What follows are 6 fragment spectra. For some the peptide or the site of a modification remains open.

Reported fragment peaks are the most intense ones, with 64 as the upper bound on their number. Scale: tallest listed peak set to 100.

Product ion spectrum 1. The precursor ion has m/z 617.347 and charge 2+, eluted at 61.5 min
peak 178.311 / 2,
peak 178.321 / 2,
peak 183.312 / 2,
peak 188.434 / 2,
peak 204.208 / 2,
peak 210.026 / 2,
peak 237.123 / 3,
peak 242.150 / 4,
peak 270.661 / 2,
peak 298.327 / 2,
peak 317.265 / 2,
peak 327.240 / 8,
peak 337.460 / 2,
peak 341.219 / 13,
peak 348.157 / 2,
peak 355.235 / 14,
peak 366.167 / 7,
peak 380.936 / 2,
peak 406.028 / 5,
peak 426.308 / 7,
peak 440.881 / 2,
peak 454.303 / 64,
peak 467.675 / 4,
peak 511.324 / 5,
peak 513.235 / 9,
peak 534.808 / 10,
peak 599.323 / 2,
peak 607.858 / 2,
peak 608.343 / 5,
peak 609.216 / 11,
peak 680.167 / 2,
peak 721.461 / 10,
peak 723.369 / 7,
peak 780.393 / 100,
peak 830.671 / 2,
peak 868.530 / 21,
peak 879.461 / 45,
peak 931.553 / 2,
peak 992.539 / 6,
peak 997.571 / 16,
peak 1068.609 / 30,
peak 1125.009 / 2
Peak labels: y7 = 780.393, b5 = 454.303, y8 = 879.461, b11 = 1068.609, b9 = 868.530, b10 = 997.571, b4 = 355.235, internal-GAIV = 341.219, b8 = 721.461, y4 = 513.235, a4 = 327.240, a5 = 426.308, y3 = 366.167, y6 = 723.369, y9 = 992.539, parent-H2O++ = 608.343, b6 = 511.324, b3 = 242.150, y2 = 237.123, y3-H2O = 348.157
Sequences that fit: {"IGAIVGPLFEAF": "almost certain, 99%"}
Modifications: none | Molecular formula: C61H92N12O15 | Calculated mass: 1232.6805 Da

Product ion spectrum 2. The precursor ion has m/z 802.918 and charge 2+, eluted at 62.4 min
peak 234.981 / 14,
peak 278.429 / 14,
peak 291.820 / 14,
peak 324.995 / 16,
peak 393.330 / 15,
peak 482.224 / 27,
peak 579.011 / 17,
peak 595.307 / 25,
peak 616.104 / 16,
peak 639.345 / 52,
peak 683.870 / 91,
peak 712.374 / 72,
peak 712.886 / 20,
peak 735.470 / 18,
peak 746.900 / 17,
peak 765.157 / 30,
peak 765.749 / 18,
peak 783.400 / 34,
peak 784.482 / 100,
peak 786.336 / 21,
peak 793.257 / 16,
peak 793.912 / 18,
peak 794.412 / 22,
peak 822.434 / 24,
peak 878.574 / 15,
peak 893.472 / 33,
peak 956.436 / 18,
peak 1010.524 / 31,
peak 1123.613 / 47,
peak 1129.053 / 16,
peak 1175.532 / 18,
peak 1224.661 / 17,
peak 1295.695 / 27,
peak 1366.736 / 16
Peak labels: b12 = 1123.613, b9 = 783.400, y9 = 893.472, b11 = 1010.524, y5 = 482.224, b14 = 1295.695, y6 = 595.307, y8 = 822.434, parent-NH3++ = 794.412, parent-H2O++ = 793.912, b13 = 1224.661, b15 = 1366.736
Sequences that fit: {"NAAVGDALANILTAAGY": "highly likely, 90%"}
Modifications: none | Molecular formula: C70H113N19O24 | Calculated mass: 1603.8206 Da | Organism: Staphylococcus aureus

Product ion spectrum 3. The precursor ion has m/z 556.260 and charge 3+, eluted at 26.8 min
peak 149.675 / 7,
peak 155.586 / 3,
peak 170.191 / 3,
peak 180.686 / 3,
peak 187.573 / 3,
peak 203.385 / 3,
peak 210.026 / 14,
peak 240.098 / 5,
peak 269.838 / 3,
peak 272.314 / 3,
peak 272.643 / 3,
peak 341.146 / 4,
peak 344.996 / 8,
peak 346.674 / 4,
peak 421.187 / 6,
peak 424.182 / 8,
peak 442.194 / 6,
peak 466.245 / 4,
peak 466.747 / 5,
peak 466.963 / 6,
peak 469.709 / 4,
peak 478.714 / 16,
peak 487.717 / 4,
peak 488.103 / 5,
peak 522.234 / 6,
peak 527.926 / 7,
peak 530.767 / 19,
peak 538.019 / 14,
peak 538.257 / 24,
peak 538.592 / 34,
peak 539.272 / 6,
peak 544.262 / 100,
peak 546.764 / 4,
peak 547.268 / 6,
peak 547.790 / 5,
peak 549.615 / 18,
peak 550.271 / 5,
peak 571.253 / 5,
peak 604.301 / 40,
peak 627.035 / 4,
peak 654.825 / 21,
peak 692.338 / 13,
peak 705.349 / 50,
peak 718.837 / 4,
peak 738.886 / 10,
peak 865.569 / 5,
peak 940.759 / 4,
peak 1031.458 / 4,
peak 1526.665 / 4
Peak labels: y11++ = 604.301, y6 = 692.338, y3 = 421.187, y4 = 522.234, b10 = 1031.458, y6++ = 346.674
Sequences that fit: {"EAEETLDSVGITC[Carbamidomethyl]NK selected as M+1": "more likely than not, 65%", "anything else": "less likely, 35%"}

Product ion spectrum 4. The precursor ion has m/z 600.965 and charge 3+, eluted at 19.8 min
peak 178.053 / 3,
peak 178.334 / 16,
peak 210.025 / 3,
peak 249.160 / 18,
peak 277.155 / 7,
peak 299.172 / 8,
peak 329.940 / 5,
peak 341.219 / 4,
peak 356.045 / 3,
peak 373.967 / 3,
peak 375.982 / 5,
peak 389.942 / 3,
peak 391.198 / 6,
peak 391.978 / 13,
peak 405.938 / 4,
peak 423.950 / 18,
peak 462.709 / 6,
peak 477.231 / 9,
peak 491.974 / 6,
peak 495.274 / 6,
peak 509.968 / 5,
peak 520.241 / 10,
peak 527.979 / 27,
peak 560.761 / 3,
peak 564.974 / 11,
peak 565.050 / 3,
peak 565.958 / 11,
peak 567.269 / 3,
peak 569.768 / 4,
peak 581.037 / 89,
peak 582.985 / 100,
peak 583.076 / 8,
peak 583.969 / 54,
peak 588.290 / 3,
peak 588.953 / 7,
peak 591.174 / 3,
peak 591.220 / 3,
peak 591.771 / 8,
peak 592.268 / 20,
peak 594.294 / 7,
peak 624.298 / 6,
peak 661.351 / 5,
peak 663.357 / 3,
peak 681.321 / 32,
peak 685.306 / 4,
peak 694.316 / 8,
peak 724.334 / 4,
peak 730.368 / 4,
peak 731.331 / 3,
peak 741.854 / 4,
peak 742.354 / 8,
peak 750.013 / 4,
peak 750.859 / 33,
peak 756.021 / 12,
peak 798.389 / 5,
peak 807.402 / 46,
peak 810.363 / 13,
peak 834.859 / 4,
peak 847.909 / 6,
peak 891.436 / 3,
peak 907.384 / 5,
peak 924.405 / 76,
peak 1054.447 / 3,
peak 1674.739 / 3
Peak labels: y14++ = 807.402, y13++ = 750.859, y12++ = 694.316, y13-H2O++ isotope = 742.354, b3 = 299.172, parent-H2O+++ = 594.294, y6 = 661.351, y14-H2O++ = 798.389, y13-H2O++ = 741.854, b10++ = 569.768, y12-H2O++ = 685.306, b10-H2O++ = 560.761, y8 = 891.436, b6 = 663.357
Sequences that fit: {"NALLNHMNTEQSEAVK selected as M+2": "more likely than not, 80%", "anything else": "less likely, 20%"}

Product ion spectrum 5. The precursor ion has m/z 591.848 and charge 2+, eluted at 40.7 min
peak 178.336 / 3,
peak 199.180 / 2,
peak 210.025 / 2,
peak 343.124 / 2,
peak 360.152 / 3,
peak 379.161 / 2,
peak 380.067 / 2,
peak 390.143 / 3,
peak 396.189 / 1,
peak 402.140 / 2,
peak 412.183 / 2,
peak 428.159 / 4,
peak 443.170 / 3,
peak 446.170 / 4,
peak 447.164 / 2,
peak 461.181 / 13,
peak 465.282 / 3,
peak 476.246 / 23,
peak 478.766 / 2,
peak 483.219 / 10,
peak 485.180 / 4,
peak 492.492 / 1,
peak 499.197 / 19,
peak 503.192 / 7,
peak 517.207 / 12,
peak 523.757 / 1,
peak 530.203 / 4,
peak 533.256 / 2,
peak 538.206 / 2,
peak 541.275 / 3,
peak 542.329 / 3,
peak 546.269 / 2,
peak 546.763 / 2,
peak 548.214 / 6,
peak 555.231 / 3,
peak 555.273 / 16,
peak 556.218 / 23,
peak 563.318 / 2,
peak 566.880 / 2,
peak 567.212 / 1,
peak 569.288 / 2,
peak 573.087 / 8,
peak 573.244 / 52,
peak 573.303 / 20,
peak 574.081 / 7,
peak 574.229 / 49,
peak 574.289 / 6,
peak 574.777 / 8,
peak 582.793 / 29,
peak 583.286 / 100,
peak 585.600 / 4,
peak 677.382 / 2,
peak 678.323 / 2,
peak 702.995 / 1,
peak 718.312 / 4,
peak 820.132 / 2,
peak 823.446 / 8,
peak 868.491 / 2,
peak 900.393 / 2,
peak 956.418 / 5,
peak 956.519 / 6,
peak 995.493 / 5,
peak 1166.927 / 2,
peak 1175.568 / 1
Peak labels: no ion series assigned
Sequences that fit: no reliable match

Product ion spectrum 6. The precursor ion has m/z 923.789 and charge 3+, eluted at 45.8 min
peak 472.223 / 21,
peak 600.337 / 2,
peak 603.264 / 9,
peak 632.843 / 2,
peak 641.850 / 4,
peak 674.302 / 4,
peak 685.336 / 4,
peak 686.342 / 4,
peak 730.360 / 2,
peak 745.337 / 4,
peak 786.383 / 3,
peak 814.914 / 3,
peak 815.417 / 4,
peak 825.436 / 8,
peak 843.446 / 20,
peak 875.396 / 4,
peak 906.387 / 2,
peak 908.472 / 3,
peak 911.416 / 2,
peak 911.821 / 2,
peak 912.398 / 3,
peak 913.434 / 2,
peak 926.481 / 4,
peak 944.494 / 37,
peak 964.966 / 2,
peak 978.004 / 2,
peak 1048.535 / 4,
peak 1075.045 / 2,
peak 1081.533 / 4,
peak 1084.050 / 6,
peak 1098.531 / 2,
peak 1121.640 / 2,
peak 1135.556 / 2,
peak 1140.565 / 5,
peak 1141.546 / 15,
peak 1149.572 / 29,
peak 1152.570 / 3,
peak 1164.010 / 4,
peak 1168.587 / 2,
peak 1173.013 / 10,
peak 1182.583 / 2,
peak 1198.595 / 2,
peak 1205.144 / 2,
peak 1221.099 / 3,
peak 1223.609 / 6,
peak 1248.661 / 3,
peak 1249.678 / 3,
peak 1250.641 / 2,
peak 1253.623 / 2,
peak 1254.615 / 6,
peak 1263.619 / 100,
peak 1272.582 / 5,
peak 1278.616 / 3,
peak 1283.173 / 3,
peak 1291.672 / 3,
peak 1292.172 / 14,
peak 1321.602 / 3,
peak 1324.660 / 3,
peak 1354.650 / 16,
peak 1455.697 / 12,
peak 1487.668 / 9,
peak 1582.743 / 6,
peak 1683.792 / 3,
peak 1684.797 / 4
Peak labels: b23++ = 1263.619, b8 = 944.494, b21++ = 1149.572, y4 = 472.223, b7 = 843.446, y11 = 1141.546, y14 = 1487.668, y5 = 603.264, b7-H2O = 825.436, b23-H2O++ = 1254.615, b20++ = 1084.050, y15-H2O = 1582.743, y12 = 1272.582, b21-H2O++ = 1140.565, b11++ = 641.850, b8-H2O = 926.481, b14++ isotope = 815.417, y7 = 745.337, internal-PQISQM = 685.336, y6 = 674.302, b19++ = 1048.535, b10-NH3 = 1152.570, b14++ = 814.914, b6 = 730.360, b20-H2O++ = 1075.045, b11-H2O++ = 632.843
Sequences that fit: {"EKETEIITPQISQMPVEAAAMPMPQ": "highly likely, 90%"}
Modifications: none | Molecular formula: C119H197N29O40S3 | Calculated mass: 2768.3435 Da

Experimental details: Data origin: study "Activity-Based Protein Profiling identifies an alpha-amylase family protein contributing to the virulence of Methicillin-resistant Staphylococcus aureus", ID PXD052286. The sample under study is from Staphylococcus aureus. Live cells labelled with biotinylated probes (2 µM) or DMSO, lysed in RIPA, streptavidin enrichment, on-bead trypsin digestion, C18 cleanup; nanoLC C18 60 min gradient, Orbitrap Exploris 480 DDA Top20; Proteome Discoverer 2.5. Proteins were subjected to digestion with trypsin. The fragmentation method was CID.